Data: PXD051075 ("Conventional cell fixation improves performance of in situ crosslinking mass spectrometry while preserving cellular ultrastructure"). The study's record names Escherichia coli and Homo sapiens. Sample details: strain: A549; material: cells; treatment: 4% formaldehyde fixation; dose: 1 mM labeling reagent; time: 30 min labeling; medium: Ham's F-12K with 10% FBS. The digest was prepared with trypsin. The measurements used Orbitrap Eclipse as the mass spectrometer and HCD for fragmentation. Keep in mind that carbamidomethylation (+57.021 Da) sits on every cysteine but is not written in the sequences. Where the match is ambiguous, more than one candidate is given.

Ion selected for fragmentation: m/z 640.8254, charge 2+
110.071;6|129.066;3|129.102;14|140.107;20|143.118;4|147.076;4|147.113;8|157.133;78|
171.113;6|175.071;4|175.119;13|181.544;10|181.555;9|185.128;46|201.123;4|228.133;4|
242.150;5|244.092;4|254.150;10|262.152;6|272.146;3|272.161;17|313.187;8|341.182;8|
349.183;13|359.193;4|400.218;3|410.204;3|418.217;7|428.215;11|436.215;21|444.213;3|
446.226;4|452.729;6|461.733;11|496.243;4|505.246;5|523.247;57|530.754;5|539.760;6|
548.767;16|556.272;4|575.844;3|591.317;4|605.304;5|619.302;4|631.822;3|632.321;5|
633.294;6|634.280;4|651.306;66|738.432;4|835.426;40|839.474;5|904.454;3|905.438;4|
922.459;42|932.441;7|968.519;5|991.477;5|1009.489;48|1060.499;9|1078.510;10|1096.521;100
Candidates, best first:
* ALSSSK(prop)QSSSSR 0.90
Mods: propionylation on K6; Chemical formula: C50H89N17O22; Monoisotopic mass: 1279.6368 Da; Error: -0.4 ppm; Explained intensity: 82%; Bond coverage: 11 of 11; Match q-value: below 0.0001; Organism: Homo sapiens; Residues whose order the peaks leave open: none
Assignments: 175.119 (y1+), 262.152 (y2+), 349.183 (y3+), 436.215 (y4+), 523.247 (y5+), 651.306 (y6+), 835.426 (y7+), 418.217 (y7++), 922.459 (y8+), 461.733 (y8++), 1009.489 (y9+), 505.246 (y9++), 1096.521 (y10+), 548.767 (y10++), 605.304 (y11++), 185.128 (b2+), 272.161 (b3+), 359.193 (b4+), 446.226 (b5+), 633.294 (y6-H2O+), 634.280 (y6-NH3+), 904.454 (y8-H2O+), 905.438 (y8-NH3+), 452.729 (y8-H2O++), 991.477 (y9-H2O+), 496.243 (y9-H2O++), 1078.510 (y10-H2O+), 539.760 (y10-H2O++), 254.150 (b3-H2O+), 341.182 (b4-H2O+), 428.215 (b5-H2O+), 157.133 (a2+), 631.822 (prec-H2O++), 147.076 (internal-SS-CO), 175.071 (internal-SS), 201.123 (internal-LS), 313.187 (internal-K(prop)Q), 400.218 (internal-SK(prop)Q), 632.321 (prec-H2O++ M+1)